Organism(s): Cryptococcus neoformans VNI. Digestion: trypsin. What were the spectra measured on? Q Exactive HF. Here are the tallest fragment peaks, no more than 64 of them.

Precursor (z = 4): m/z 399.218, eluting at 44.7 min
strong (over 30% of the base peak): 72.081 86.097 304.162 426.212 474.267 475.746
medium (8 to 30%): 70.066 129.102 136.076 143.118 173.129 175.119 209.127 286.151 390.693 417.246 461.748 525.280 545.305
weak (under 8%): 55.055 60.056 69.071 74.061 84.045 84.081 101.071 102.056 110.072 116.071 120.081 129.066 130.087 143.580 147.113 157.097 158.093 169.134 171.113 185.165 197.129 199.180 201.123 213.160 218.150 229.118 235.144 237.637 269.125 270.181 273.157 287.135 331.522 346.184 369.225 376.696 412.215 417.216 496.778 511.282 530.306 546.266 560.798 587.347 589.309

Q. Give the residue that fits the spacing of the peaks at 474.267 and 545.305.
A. The residue matching the gap of 71.038 is alanine (A), residue mass 71.037.

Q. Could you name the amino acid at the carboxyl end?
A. It is arginine (R).

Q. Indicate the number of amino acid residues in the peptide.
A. 14 residues in total.

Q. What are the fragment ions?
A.
y1 175.119
y2 304.162
y3 417.246
y3²⁺ 209.127
y4 474.267
y4²⁺ 237.637
y5 545.305
y5²⁺ 273.157
b2 286.151
b2²⁺ 143.580
b4 546.266
b6²⁺ 390.693
b7²⁺ 426.212
b8²⁺ 475.746
b9²⁺ 525.280
b10²⁺ 560.798
b11²⁺ 589.309
y1-NH3 158.093
y2-NH3 287.135
b2-NH3 269.125
a1 102.056
internal AG-CO 101.071
internal AG 129.066
internal AV-CO 143.118
internal AV 171.113
internal AVV 270.181
imm P 70.066
imm V 72.081
imm E-H2O 84.045
imm L/I 86.097
imm H 110.072
imm Y 136.076

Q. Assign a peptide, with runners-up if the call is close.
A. ERPYPHAVVAGIER, 99%

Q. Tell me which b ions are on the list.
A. b2, b4, b6, b7, b8, b9, b10 and b11.